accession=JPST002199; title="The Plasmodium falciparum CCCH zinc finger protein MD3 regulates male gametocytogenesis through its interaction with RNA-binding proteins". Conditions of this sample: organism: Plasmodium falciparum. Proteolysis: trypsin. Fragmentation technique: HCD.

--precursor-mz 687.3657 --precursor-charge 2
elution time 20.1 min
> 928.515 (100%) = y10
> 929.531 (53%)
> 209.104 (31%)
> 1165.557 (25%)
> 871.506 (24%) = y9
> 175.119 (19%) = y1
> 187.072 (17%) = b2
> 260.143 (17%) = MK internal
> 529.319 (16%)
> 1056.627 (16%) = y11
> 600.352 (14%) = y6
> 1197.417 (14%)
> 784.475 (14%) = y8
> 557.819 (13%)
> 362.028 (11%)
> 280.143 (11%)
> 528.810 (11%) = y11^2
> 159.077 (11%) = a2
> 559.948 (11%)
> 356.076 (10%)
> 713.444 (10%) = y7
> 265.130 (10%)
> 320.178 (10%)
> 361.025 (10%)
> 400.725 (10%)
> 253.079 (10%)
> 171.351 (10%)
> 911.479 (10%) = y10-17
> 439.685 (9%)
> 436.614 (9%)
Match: GEMKGSAITGPVAR
Reliability: confident
Modified residues: none | Chemical formula: C57H100N18O19S | Precursor error: +2.6 ppm | Observed mass: 1372.717 Da